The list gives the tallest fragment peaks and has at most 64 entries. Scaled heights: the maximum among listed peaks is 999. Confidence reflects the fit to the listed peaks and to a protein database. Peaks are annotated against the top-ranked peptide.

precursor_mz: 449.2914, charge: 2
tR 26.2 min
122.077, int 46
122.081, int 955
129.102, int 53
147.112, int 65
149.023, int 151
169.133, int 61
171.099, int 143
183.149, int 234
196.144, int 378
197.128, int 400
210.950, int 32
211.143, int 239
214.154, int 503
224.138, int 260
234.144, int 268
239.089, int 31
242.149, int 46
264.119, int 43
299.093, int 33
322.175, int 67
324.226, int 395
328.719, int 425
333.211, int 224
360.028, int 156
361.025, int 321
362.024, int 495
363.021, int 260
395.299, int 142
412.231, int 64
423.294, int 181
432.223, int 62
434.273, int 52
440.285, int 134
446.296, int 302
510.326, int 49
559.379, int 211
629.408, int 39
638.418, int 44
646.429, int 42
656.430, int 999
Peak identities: 147.112 is y1, 234.144 is y2, 333.211 is y3, 446.296 is y4, 559.379 is y5, 656.430 is y6, 328.719 is y6^2, 242.149 is b2, 129.102 is y1-18, 638.418 is y6-18, 224.138 is b2-18, 322.175 is b3-17, 434.273 is b4-18, 646.429 is b6-18, 214.154 is a2, 440.285 is parent-18^2, 183.149 is internal LP-28, 211.143 is internal LP, 324.226 is internal LPI, 423.294 is internal PILV, 510.326 is internal PILVS
Interpretation: QLPILVSK
Est. probability: 99%
Mods: none
Precursor error: -1.4 ppm
Backbone bonds with an ion: 6 of 7
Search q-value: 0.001
Protein: tRNA (guanine(46)-N(7))-methyltransferase (SS50377_12105, V6M369)
Position in protein: 121-128
Measured neutral mass: 896.568 Da
Order not fixed by the main ion series: Q1-L2

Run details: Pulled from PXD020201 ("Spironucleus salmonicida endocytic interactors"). Sample source (organism): Spironucleus salmonicida. Native anti-HA co-immunoprecipitation from wild-type and HA-CHC transgenic S. salmonicida trophozoites without cross-linking; SDS-PAGE, Instant blue staining, in-gel trypsin digestion; label-free LC-MS/MS on Orbitrap Fusion Lumos; Scaffold spectral-count filtering. Conditions of this sample: extract: native anti-HA co-immunoprecipitation eluate. Enzyme used for proteolysis: trypsin. MS instrument: Orbitrap Fusion Lumos.